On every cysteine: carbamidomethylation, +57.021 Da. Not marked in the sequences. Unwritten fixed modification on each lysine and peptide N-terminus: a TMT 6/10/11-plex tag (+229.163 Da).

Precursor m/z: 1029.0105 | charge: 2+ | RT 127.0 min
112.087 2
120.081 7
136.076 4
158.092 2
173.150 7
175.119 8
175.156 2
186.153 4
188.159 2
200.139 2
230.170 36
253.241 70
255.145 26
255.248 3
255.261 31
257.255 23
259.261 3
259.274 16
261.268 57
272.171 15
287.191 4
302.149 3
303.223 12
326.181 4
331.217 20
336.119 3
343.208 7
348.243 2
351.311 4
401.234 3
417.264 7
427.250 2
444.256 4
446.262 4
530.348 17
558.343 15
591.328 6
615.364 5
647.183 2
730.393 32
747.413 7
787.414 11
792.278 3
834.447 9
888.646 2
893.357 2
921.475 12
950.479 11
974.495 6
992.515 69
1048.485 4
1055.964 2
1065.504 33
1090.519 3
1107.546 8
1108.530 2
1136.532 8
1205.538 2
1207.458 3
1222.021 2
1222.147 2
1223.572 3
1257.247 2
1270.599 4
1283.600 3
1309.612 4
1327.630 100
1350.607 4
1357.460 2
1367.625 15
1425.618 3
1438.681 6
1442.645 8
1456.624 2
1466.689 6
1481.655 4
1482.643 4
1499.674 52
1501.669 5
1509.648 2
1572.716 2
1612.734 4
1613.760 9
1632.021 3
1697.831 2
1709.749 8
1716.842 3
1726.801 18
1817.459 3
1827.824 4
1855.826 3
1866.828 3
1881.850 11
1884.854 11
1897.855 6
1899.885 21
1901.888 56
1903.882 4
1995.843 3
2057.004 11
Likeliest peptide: TNIGDGYDASSGVFTAPR (prob. 0.99)
Modified residues: only the fixed ones
Formula: C86[13C]4H138N23[15N]O31
Monoisotopic mass: 2056.0064 Da
Intensity explained: 60%
Cleavages seen: 16 of 17
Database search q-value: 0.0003
Explained peaks:
ion	m/z
immonium R-NH3	112.087
immonium F	120.081
immonium Y	136.076
y1-NH3	158.092
y1	175.119
cleaved tag	230.170
y2-NH3	255.145
y2	272.171
a1	303.223
y3-NH3	326.181
b1	331.217
int(DGY)	336.119
y3	343.208
a2	417.264
b2-H2O	427.250
y4	444.256
a3	530.348
b3	558.343
y5	591.328
b4	615.364
b5	730.393
y7	747.413
b6	787.414
y8	834.447
y9	921.475
b7	950.479
y10-H2O	974.495
y10	992.515
b8-NH3	1048.485
b8	1065.504
y11-NH3	1090.519
y11	1107.546
b9	1136.532
b10	1223.572
y12	1270.599
y13-H2O	1309.612
y13	1327.630
b12-NH3	1350.607
b12	1367.625
y14-NH3	1425.618
y14	1442.645
b13	1466.689
y15-H2O	1481.655
y15-NH3	1482.643
y15	1499.674
b14	1613.760
y17	1726.801
precursor	2057.004

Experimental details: The sample is from Mytilus galloprovincialis. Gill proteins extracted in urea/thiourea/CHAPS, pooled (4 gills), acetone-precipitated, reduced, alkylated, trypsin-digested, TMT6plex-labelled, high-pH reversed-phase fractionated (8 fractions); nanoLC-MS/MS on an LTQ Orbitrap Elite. Sample details: run type: fraction series; material: gills; mixed conditions: control, solvent control (acetone) and TDCPP 10 µg/L at 7 and 28 days; extract: high pH reversed-phase peptide fraction; fraction: fraction 4. Protease for the digest: trypsin. Mass spectrometer: LTQ Orbitrap Elite.